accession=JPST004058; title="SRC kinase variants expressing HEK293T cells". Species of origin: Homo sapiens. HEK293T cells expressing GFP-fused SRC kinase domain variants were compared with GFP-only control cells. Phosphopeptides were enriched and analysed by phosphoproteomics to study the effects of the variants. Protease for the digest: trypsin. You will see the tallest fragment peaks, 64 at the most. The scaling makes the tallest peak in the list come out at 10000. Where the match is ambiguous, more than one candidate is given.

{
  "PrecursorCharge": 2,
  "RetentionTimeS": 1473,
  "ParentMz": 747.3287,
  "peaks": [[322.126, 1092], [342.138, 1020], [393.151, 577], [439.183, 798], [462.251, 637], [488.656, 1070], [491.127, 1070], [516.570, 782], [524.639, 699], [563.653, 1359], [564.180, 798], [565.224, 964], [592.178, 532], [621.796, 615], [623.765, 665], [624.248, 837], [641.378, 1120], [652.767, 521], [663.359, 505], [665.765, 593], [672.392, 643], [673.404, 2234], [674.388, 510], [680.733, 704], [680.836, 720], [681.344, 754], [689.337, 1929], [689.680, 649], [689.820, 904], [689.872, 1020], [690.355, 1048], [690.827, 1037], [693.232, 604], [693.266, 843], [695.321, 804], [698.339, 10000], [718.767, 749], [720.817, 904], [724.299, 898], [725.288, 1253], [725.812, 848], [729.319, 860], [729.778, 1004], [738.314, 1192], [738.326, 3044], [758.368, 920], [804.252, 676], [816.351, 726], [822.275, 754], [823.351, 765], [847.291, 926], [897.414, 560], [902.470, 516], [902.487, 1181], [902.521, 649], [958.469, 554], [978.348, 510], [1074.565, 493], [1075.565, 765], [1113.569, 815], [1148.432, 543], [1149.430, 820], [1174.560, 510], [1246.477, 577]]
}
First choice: DHS[+79.9663]ATTEPLDVTK
Confidence: 95%
Modified residues: phosphorylation on S3
Molecular formula: C59H97N16O27P
Calculated monoisotopic mass: 1492.6447 Da
Mass error: -1.2 ppm
Matched intensity: 39%
Cleavages seen: 8 of 12
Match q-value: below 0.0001
Source protein: Tau-tubulin kinase 2 (TTBK2, Q6IQ55)
Protein's organism: Homo sapiens
Precursor neutral mass: 1492.643 Da
Stretches of unproven order: H2-S3, P8-L9, D10-V11, T12-K13
Interpreted peaks: y4 = 462.251; y6 = 672.392; y8 = 902.487; y10 = 1074.565; y12^2 = 689.820; b4 = 491.127; b5 = 592.178; b6 = 693.232; b7 = 822.275; b11 = 1246.477; b11^2 = 623.765; b4-H3PO4 = 393.151; b7-H3PO4 = 724.299; b7-H2O = 804.252; b10-H2O^2 = 565.224; a5 = 564.180; precursor-H3PO4^2 = 698.339; precursor-H2O^2 = 738.326